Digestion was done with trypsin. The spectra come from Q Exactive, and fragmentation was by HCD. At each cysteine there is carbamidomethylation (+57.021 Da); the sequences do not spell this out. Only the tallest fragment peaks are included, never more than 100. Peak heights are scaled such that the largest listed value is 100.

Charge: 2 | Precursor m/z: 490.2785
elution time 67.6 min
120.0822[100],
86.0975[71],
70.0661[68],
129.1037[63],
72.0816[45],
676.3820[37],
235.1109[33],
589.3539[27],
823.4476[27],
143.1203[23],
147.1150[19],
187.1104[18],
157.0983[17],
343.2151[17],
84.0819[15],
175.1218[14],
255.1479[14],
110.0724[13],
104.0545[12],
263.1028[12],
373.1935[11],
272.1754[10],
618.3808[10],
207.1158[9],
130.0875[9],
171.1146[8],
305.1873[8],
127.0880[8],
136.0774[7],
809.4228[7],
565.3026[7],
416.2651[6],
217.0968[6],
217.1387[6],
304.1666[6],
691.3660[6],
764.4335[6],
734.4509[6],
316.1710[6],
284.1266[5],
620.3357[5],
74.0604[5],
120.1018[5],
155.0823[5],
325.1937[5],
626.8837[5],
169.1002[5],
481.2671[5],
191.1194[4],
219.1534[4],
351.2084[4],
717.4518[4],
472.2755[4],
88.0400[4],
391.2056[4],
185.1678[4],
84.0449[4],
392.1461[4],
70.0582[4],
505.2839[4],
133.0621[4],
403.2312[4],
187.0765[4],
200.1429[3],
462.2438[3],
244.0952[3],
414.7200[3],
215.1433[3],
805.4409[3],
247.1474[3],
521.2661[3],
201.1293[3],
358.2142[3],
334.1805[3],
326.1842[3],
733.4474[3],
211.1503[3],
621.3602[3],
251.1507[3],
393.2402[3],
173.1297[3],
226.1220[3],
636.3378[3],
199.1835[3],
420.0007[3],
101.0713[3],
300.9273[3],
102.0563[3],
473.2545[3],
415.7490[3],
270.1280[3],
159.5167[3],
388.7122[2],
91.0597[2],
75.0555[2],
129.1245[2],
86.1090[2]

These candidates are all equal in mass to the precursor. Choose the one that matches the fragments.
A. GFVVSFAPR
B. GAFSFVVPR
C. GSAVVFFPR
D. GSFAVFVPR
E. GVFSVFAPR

Candidate E: GVFSVFAPR.

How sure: high
Annotated peaks:
70.0661 Imm-P
72.0816 Imm-V
120.0822 Imm-F
129.1037 a2
157.0983 b2
169.1002 AP internal
175.1218 y1
187.1104 SV internal
207.1158 FS-CO internal
219.1534 VF-CO internal
235.1109 FS internal
247.1474 VF internal
255.1479 y2-NH3
272.1754 y2
304.1666 b3
316.1710 FAP internal
326.1842 y3-NH3
334.1805 VFS internal
343.2151 y3
373.1935 b4-H2O
391.2056 b4
403.2312 y7-H2O++
472.2755 y4-H2O
473.2545 y4-NH3
481.2671 precursor-H2O++
589.3539 y5
676.3820 y6
805.4409 y7-H2O
823.4476 y7